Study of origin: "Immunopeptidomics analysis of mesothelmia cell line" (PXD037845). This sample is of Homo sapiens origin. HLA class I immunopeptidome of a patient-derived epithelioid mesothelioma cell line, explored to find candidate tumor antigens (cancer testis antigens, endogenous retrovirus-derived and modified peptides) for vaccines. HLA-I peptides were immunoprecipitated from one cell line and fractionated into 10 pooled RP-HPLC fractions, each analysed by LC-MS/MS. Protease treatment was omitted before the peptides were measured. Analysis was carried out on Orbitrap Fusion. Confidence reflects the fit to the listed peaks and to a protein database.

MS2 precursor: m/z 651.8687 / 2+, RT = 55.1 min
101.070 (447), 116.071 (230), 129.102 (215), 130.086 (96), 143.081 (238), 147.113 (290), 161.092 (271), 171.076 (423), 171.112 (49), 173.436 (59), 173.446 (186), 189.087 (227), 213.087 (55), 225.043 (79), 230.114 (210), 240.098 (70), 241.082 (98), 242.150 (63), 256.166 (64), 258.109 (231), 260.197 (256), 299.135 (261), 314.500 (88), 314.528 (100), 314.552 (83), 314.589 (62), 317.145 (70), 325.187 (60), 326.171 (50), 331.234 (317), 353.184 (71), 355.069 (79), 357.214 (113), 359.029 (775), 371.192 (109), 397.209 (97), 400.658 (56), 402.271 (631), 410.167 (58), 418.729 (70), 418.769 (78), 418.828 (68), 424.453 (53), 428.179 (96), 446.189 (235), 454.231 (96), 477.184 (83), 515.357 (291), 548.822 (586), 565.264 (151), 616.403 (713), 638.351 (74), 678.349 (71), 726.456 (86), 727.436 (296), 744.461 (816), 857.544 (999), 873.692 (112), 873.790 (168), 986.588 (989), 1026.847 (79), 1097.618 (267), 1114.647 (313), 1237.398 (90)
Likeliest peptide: STQELQTLAALK
Posterior probability: 99%
Modified residues: none; Intensity explained: 75%; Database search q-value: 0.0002; From protein: Tubulin epsilon and delta complex protein 2 (TEDC2, Q7L2K0); Taxon: Homo sapiens; Precursor neutral mass: 1301.723 Da
Peak labels:
imm(Q): 101.070
y1-H2O: 129.102
y1-NH3: 130.086
int AA: 143.081
y1: 147.113
a2: 161.092
b2-H2O: 171.076
b2: 189.087
int TQ: 230.114
int QE-H2O: 240.098
int LQ: 242.150
int LAA: 256.166
int QE: 258.109
y2: 260.197
b3-H2O: 299.135
b3: 317.145
y3: 331.234
int QEL-H2O: 353.184
int TLAA: 357.214
int QEL: 371.192
y4: 402.271
b4-H2O: 428.179
b4: 446.189
y5: 515.357
y10-H2O²⁺: 548.822
y6: 616.403
y7-H2O: 726.456
y7-NH3: 727.436
y7: 744.461
y8: 857.544
y9: 986.588
y10-NH3: 1097.618
y10: 1114.647